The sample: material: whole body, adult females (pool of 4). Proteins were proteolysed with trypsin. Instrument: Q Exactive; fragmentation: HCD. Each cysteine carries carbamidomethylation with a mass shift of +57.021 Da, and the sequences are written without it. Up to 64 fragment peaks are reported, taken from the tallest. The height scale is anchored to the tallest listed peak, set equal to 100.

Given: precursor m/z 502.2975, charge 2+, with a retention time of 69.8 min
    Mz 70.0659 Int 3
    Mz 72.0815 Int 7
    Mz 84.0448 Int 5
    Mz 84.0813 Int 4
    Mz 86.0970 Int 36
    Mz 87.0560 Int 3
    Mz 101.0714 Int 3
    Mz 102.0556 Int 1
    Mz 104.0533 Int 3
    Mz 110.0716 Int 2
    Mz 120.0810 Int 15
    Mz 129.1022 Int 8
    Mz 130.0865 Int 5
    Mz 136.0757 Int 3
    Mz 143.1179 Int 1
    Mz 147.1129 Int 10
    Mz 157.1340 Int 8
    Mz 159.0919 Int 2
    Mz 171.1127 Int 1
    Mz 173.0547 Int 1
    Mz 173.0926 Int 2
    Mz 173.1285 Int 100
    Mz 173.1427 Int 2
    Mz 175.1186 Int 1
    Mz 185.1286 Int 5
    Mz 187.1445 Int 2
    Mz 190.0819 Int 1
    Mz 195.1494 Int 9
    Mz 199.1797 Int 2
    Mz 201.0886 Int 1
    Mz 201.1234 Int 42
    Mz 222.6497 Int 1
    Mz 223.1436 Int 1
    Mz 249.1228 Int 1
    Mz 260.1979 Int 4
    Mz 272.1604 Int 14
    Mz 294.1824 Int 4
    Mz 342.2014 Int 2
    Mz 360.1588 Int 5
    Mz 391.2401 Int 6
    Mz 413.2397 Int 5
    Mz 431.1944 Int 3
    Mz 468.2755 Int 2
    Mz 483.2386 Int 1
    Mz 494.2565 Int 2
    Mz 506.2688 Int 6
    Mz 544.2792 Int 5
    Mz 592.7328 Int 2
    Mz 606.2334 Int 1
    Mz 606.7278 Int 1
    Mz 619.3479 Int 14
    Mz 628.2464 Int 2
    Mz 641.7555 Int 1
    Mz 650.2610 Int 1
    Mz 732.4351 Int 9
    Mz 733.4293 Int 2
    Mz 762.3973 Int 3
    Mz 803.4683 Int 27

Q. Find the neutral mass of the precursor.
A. 1002.580 Da, obtained as 2 × (m/z − 1.00728).

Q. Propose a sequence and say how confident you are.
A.
- SLAILDMLK, 99%

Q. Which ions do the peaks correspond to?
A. imm K-NH3 at 84.0813, imm L/I at 86.0970, imm M at 104.0533, y1-H2O at 129.1022, y1-NH3 at 130.0865, y1 at 147.1129, LA-CO internal at 157.1340, a2 at 173.1285, LA internal at 185.1286, b2 at 201.1234, y2 at 260.1979, b3 at 272.1604, ILD internal at 342.2014, LDM internal at 360.1588, y3 at 391.2401, AILD internal at 413.2397, y4 at 506.2688, y5 at 619.3479, y6 at 732.4351, y7 at 803.4683